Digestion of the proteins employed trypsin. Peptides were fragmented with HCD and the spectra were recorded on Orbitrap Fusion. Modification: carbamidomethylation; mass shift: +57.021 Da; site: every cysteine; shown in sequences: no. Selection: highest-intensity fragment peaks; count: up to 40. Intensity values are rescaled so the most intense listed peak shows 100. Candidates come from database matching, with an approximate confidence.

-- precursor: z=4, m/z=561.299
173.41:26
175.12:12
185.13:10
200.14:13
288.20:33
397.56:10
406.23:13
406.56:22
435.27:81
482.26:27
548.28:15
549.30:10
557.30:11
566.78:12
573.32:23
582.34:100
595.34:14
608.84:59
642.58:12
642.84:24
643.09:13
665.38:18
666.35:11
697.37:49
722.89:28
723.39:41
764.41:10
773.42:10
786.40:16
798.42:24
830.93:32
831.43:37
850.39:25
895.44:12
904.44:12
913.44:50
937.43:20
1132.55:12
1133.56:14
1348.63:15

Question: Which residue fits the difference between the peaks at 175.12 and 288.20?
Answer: A gap of 113.08 fits leucine or isoleucine (L/I), residue mass 113.08.

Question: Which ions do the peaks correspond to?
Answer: 175.12 (y(1) +R), 288.20 (y(2) +L), 435.27 (y(3) +F), 582.34 (y(4) +F), 697.37 (y(5) +D), 798.42 (y(6) +T), 913.44 (y(7) +D), 185.13 (b(2) +IA), 573.32 (b(10)²⁺), 608.84 (b(11)²⁺ +A), 406.23 (b(11)³⁺), 665.38 (b(12)²⁺ +L), 722.89 (b(13)²⁺ +D), 482.26 (b(13)³⁺), 773.42 (b(14)²⁺ +T), 830.93 (b(15)²⁺ +D), 895.44 (y(7)-H2O), 764.41 (b(14)-H2O²⁺), 200.14 (AK internal), 723.39 (b(13)²⁺ iso1), 831.43 (b(15)²⁺ iso1)

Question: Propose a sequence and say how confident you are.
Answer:
  IAKPFVTHHNALDTDFFLR	99%

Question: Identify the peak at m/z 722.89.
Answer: The m/z 722.89 peak is b(13)²⁺, meaning the first 13 residues (IAKPFVTHHNALD), charge 2+.

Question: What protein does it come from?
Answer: Lysine--tRNA ligase (lysS, A0A0D8FV51), residues 192 to 210.